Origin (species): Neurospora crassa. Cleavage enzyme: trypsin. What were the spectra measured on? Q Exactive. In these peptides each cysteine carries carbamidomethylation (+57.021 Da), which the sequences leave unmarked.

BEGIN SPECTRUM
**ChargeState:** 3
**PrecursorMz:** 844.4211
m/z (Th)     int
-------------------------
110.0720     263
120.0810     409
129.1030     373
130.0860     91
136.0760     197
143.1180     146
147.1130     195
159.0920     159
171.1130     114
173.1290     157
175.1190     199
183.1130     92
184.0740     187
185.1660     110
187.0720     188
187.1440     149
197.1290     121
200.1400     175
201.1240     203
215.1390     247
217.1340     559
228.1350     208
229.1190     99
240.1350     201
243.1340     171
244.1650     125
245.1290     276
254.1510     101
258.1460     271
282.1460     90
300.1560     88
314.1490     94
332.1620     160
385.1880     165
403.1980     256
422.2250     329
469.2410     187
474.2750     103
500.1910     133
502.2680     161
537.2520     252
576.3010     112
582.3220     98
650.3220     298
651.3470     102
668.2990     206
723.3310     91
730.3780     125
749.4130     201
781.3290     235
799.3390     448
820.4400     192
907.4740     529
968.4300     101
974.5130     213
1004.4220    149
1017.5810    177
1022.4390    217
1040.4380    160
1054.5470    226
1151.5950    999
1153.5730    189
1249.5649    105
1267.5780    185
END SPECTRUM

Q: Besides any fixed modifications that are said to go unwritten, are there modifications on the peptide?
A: Negative.

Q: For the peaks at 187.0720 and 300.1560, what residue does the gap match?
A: A difference of 113.0840 is observed; it matches leucine or isoleucine (L/I), residue mass 113.0841.

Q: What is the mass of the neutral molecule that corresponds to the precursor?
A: That works out to 2530.241 Da: (m/z − 1.00728) × 3.

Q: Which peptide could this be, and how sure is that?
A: EGLSSGHMPGSINIPFSAVLDSSTK
How sure: secure
Could also be: none found

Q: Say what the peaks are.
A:
147.1130 → y1+
422.2250 → y4+
537.2520 → y5+
749.4130 → y7+
820.4400 → y8+
907.4740 → y9+
1054.5470 → y10+
1151.5950 → y11+
576.3010 → y11++
187.0720 → b2+
300.1560 → b3+
668.2990 → b7+
799.3390 → b8+
1040.4380 → b11+
1267.5780 → b13+
129.1030 → y1-H2O+
130.0860 → y1-NH3+
159.0920 → y3-H2O++
282.1460 → b3-H2O+
781.3290 → b8-H2O+
1022.4390 → b11-H2O+
1249.5649 → b13-H2O+
143.1180 → int(GL-CO)
171.1130 → int(GL)
173.1290 → int(LS-CO)
183.1130 → int(LS-H2O)
200.1400 → int(IN-CO)
201.1240 → int(LS)
217.1340 → int(PF-CO)
228.1350 → int(IN)
229.1190 → int(LD)
240.1350 → int(GLS-H2O)
245.1290 → int(PF)
258.1460 → int(GLS)
314.1490 → int(PFS-H2O)
332.1620 → int(PFS)
403.1980 → int(PFSA)
469.2410 → int(PGSIN)
502.2680 → int(PFSAV)
582.3220 → int(PGSINI)
110.0720 → immonium H
120.0810 → immonium F

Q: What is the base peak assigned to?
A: m/z 1151.5950 is assigned as y11+, that is, the last 11 residues (PFSAVLDSSTK), charge 1+.

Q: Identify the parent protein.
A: Thiosulfate sulfurtransferase (NCU06017, Q7S3W5), residues 233 to 257.